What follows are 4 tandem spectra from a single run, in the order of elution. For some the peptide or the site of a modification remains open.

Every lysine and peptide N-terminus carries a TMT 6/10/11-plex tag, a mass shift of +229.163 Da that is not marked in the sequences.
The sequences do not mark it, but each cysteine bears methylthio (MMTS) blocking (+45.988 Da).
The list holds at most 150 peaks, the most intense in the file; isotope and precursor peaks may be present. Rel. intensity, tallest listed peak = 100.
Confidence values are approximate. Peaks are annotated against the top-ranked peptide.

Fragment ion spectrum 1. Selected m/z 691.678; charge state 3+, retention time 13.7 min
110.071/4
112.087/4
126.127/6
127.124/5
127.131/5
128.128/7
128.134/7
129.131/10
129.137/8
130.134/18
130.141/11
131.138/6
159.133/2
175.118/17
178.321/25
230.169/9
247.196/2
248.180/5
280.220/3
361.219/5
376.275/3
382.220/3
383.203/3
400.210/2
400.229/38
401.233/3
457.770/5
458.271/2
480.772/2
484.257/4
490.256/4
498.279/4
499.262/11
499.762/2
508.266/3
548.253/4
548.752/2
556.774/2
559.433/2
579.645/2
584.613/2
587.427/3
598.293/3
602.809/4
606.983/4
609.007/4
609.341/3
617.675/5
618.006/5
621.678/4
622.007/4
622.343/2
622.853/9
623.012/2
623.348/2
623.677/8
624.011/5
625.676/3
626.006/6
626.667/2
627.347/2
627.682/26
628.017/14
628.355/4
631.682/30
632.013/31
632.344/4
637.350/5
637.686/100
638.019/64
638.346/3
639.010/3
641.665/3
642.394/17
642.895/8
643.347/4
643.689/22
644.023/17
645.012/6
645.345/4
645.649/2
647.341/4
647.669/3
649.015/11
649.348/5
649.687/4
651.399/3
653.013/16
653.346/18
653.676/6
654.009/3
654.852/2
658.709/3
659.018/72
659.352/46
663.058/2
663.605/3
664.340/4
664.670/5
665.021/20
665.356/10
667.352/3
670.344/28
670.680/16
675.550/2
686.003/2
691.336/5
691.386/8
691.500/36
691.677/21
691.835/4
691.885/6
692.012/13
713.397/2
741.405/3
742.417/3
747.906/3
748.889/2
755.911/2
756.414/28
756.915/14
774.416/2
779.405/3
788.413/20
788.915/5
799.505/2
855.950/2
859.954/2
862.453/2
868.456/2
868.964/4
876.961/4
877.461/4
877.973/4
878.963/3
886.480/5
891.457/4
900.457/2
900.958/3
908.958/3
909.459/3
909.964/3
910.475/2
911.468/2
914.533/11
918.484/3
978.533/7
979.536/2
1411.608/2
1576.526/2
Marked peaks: 175.12 -> y1 +R; 400.23 -> y3 +PQ; 548.25 -> y9^2; 587.43 -> b1 +K; 978.53 -> b4 +M[+15.9949]ED; 654.85 -> b7^2 +SSR; 382.22 -> y3-H2O; 383.20 -> y3-NH3; 667.35 -> y6-H3PO4; 499.26 -> y9-H3PO4^2; 556.77 -> y10-H3PO4^2; 799.51 -> b3-CH4SO; 914.53 -> b4-CH4SO; 788.41 -> b10-H3PO4^2; 559.43 -> a1; 659.02 -> precursor-H3PO4^3; 670.34 -> precursor-CH4SO^3; 686.00 -> precursor-NH3^3; 691.68 -> precursor^3; 112.09 -> Imm-R-NH3; 230.17 -> cleaved tag; 126.13 -> reporter; 127.12 -> reporter; 127.13 -> reporter; 128.13 -> reporter; 128.13 -> reporter; 129.13 -> reporter; 129.14 -> reporter; 130.13 -> reporter; 130.14 -> reporter; 131.14 -> reporter; 401.23 -> y3 M+1; 499.76 -> y9-H3PO4^2 M+1; 548.75 -> y9^2 M+1; 659.35 -> precursor-H3PO4^3 M+1; 670.68 -> precursor-CH4SO^3 M+1; 692.01 -> precursor^3 M+1; 788.92 -> b10-H3PO4^2 M+1; 979.54 -> b4 M+1
Ranked matches:
- KM[+15.9949]EDSSRPST[+79.9663]PQR | 85%
- KM[+15.9949]EDSSRPS[+79.9663]TPQR | 10%
- KM[+15.9949]EDS[+79.9663]SRPSTPQR | 5%
The fragments leave the site open.
Modifications: oxidation on M2 and phosphorylation on T10; Calculated mass: 2072.0127 Da

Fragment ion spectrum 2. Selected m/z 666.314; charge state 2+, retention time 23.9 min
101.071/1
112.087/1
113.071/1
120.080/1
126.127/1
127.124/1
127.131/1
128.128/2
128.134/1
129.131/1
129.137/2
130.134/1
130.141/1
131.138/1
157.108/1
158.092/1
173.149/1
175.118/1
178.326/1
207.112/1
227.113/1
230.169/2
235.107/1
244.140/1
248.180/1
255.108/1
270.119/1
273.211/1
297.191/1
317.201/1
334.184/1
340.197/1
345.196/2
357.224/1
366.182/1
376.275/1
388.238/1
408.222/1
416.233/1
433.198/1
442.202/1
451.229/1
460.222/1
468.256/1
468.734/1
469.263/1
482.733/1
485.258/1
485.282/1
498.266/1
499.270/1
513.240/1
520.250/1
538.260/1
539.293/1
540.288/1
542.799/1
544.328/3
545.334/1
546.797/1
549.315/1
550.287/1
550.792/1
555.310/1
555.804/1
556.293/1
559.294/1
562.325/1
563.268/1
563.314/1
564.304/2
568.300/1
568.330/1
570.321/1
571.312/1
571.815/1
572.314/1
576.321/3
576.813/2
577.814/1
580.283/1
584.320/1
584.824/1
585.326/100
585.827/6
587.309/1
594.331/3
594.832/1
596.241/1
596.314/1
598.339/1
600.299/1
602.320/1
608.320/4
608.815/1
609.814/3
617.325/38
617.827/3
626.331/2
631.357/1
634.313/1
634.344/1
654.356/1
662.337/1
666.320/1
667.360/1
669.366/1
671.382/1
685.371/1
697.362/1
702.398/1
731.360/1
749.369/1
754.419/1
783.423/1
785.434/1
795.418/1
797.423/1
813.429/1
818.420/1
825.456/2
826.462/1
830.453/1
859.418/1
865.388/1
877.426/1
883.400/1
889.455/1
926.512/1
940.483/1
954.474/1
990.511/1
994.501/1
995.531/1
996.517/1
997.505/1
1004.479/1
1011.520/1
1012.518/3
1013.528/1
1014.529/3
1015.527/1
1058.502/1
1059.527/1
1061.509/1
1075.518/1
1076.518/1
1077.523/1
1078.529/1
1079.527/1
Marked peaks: 175.12 -> y1 +R; 345.20 -> b1 +D; 416.23 -> b2 +A; 563.27 -> b3 +M[+15.9949]; 662.34 -> b4 +V; 157.11 -> y1-H2O; 158.09 -> y1-NH3; 244.14 -> y2-H2O; 357.22 -> y3-H2O; 485.28 -> y4-H2O; 671.38 -> y6-H3PO4; 818.42 -> y7-H3PO4; 889.46 -> y8-H3PO4; 499.27 -> b3-CH4SO; 598.34 -> b4-CH4SO; 731.36 -> b5-H3PO4; 859.42 -> b6-H3PO4; 1059.53 -> b8-H3PO4; 317.20 -> a1; 388.24 -> a2; 634.34 -> a4; 617.33 -> precursor-H3PO4^2; 634.31 -> precursor-CH4SO^2; 101.07 -> Imm-Q; 112.09 -> Imm-R-NH3; 230.17 -> cleaved tag; 126.13 -> reporter; 127.12 -> reporter; 127.13 -> reporter; 128.13 -> reporter; 128.13 -> reporter; 129.13 -> reporter; 129.14 -> reporter; 130.13 -> reporter; 130.14 -> reporter; 131.14 -> reporter; 617.83 -> precursor-H3PO4^2 M+1
Ranked matches:
- DAM[+15.9949]VS[+79.9663]QLSR | 35%
- DAM[+15.9949]VSQLS[+79.9663]R | 25%
- other | 40%
The fragments leave the site open.

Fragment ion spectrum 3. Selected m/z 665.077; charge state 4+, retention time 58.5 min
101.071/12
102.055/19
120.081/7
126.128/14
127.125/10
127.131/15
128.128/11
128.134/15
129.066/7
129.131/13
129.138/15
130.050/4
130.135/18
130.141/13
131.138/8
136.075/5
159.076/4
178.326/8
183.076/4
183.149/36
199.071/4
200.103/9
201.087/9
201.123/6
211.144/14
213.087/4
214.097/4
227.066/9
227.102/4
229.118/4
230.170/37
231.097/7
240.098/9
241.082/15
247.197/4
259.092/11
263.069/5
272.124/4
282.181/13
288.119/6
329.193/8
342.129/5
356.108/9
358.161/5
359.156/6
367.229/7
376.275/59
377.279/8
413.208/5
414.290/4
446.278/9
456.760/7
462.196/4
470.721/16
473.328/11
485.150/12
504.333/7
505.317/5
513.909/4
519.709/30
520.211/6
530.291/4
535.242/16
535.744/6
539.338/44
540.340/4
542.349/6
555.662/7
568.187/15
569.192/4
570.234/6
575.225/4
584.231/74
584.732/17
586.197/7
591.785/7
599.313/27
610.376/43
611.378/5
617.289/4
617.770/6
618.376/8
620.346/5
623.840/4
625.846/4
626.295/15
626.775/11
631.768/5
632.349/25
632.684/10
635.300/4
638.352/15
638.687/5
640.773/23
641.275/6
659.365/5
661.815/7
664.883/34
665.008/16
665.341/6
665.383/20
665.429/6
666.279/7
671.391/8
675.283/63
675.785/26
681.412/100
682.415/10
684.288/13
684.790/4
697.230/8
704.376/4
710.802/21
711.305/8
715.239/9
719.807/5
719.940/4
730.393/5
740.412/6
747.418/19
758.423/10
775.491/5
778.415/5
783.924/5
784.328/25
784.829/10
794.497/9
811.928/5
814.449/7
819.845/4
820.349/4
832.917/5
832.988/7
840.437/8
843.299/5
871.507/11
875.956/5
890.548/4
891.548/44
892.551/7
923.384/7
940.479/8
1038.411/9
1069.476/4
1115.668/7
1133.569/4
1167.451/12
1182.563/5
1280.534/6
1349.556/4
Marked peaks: 376.28 -> y1 +K; 539.34 -> y2 +Y; 610.38 -> y3 +A; 681.41 -> y4 +A; 794.50 -> y5 +I; 891.55 -> y6 +P; 446.28 -> y6^2; 367.23 -> b1 +H; 530.29 -> b2 +Y; 923.38 -> b5 +S[+79.9663]PE; 462.20 -> b5^2; 1038.41 -> b6 +D; 519.71 -> b6^2; 1167.45 -> b7 +E; 584.23 -> b7^2; 1280.53 -> b8 +L; 640.77 -> b8^2; 684.29 -> b9^2 +S; 719.81 -> b10^2 +A; 784.33 -> b11^2 +E; 819.85 -> b12^2 +A; 599.31 -> b3-H3PO4; 413.21 -> b5-H3PO4^2; 470.72 -> b6-H3PO4^2; 1069.48 -> b7-H3PO4; 535.24 -> b7-H3PO4^2; 575.23 -> b7-H2O^2; 1182.56 -> b8-H3PO4; 591.79 -> b8-H3PO4^2; 631.77 -> b8-H2O^2; 1349.56 -> b9-H2O; 635.30 -> b9-H3PO4^2; 675.28 -> b9-H2O^2; 710.80 -> b10-H2O^2; 159.08 -> internal SA; 183.08 -> internal AE-H2O; 183.15 -> internal PI-CO; 200.10 -> internal AQ; 201.09 -> internal AE; 201.12 -> internal LS; 211.14 -> internal PI; 227.10 -> internal PE; 272.12 -> internal AEA; 282.18 -> internal PIA; 288.12 -> internal SAE; 342.13 -> internal PED; 358.16 -> internal DEL; 359.16 -> internal SAEA; 101.07 -> Imm-Q; 102.06 -> Imm-E; 136.08 -> Imm-Y; 230.17 -> cleaved tag; 126.13 -> reporter; 127.13 -> reporter; 127.13 -> reporter; 128.13 -> reporter; 128.13 -> reporter; 129.13 -> reporter; 129.14 -> reporter; 130.14 -> reporter; 130.14 -> reporter; 131.14 -> reporter; 377.28 -> y1 M+1; 520.21 -> b6^2 M+1; 535.74 -> b7-H3PO4^2 M+1; 540.34 -> y2 M+1; 584.73 -> b7^2 M+1; 611.38 -> y3 M+1; 641.28 -> b8^2 M+1; 675.79 -> b9-H2O^2 M+1; 682.42 -> y4 M+1; 684.79 -> b9^2 M+1; 711.31 -> b10-H2O^2 M+1; 784.83 -> b11^2 M+1; 820.35 -> b12^2 M+1; 892.55 -> y6 M+1
Ranked matches:
- HYS[+79.9663]PEDELSAEAQPIAAYK | 99%
Modifications: phosphorylation on S3; Calculated mass: 2656.2828 Da; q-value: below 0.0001

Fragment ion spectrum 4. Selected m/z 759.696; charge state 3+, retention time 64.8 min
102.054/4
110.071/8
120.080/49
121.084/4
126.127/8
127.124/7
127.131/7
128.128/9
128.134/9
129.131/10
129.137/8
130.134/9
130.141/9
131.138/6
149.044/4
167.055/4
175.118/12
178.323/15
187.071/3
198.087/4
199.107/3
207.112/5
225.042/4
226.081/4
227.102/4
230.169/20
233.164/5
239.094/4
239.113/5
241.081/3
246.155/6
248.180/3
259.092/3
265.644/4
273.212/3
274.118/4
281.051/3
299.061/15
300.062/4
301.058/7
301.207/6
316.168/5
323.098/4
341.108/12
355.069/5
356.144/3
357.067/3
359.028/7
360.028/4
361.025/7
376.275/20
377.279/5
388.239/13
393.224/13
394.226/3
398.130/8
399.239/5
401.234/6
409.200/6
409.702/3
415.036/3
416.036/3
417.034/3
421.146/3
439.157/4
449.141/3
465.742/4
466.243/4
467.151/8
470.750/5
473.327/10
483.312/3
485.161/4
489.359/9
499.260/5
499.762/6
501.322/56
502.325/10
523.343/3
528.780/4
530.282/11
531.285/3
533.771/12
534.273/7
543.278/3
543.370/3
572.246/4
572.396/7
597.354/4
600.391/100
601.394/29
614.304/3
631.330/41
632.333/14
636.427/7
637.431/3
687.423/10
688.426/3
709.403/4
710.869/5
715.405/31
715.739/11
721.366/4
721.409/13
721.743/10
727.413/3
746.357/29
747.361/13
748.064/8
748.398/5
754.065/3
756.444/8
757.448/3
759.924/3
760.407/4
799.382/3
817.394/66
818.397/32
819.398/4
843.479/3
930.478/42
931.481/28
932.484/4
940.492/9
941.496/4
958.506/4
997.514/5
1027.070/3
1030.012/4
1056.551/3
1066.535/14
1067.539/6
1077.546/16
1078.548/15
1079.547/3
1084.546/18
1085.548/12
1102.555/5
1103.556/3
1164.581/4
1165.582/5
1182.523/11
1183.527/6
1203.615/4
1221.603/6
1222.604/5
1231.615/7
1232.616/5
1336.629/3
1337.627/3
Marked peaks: 175.12 -> y1 +R; 246.16 -> y2 +A; 393.22 -> y3 +F; 530.28 -> y4 +H; 265.64 -> y4^2; 631.33 -> y5 +T; 316.17 -> y5^2; 746.36 -> y6 +D; 817.39 -> y7 +A; 409.20 -> y7^2; 930.48 -> y8 +L; 465.74 -> y8^2; 1077.55 -> y9 +F; 1164.58 -> y10 +S; 1221.60 -> y11 +G; 1336.63 -> y12 +D; 301.21 -> b1 +A; 388.24 -> b2 +S; 501.32 -> b3 +L; 600.39 -> b4 +V; 687.42 -> b5 +S; 614.30 -> y5-NH3; 799.38 -> y7-H2O; 483.31 -> b3-H2O; 756.44 -> b6-H3PO4; 843.48 -> b7-H3PO4; 958.51 -> b8-H3PO4; 1102.56 -> b10-H3PO4; 1182.52 -> b10-H2O; 273.21 -> a1; 473.33 -> a3; 572.40 -> a4; 187.07 -> internal AD; 239.11 -> internal TH; 110.07 -> Imm-H; 120.08 -> Imm-F; 230.17 -> cleaved tag; 126.13 -> reporter; 127.12 -> reporter; 127.13 -> reporter; 128.13 -> reporter; 128.13 -> reporter; 129.13 -> reporter; 129.14 -> reporter; 130.13 -> reporter; 130.14 -> reporter; 131.14 -> reporter; 121.08 -> Imm-F M+1; 394.23 -> y3 M+1; 409.70 -> y7^2 M+1; 466.24 -> y8^2 M+1; 502.33 -> b3 M+1; 531.29 -> y4 M+1; 601.39 -> b4 M+1; 632.33 -> y5 M+1; 688.43 -> b5 M+1; 747.36 -> y6 M+1; 757.45 -> b6-H3PO4 M+1; 818.40 -> y7 M+1; 819.40 -> y7 M+2; 931.48 -> y8 M+1; 932.48 -> y8 M+2; 1078.55 -> y9 M+1; 1079.55 -> y9 M+2; 1103.56 -> b10-H3PO4 M+1; 1165.58 -> y10 M+1; 1183.53 -> b10-H2O M+1; 1222.60 -> y11 M+1; 1337.63 -> y12 M+1
Ranked matches:
- ASLVSS[+79.9663]SDGSFLADTHFAR | 75%
- ASLVSSS[+79.9663]DGSFLADTHFAR | 25%
The fragments leave the site open.

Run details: Taxonomy: Mus musculus. The sample: strain: C57BL/6J; material: quadriceps muscle; extract: TiO2 phosphopeptide enrichment (acetyl-lysine flow-through); sex: female; mixed groups: young, aged, aged + Corylin, pooled reference. Digest: trypsin. The instrument was Orbitrap Fusion Lumos.